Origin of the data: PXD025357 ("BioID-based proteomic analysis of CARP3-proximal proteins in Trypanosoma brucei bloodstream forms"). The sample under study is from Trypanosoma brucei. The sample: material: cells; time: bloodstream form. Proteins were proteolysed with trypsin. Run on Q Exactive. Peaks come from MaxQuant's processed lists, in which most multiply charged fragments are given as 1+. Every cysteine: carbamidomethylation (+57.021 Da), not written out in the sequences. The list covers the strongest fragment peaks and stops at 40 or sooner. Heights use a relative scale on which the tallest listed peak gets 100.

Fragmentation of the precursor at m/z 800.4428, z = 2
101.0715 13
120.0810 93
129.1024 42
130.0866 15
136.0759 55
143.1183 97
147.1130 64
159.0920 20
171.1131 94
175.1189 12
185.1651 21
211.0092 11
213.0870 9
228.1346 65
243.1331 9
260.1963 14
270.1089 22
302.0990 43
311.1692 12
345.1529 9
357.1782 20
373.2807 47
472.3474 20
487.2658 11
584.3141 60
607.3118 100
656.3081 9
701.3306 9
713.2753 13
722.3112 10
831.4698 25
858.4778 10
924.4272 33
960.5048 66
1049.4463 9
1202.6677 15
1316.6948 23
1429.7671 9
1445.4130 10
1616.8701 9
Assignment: AVLNT[+27.9949]LENNMVLLK (85%)
Monoisotopic mass: 1598.8702 Da
Precursor error: +0.5 ppm
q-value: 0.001
Source protein: Acetyl-CoA carboxylase, putative (Tb08.10K10.720, Q57YR7)
Position in protein: 894-907
Taxon: Trypanosoma brucei
Assigned peaks:
129.1024	y1-H2O
130.0866	y1-NH3
143.1183	a2
147.1130	y1
171.1131	b2
260.1963	y2
357.1782	internal-LNT[+27.9949]
373.2807	y3
472.3474	y4
831.4698	y7
960.5048	y8
1316.6948	y11
1429.7671	y12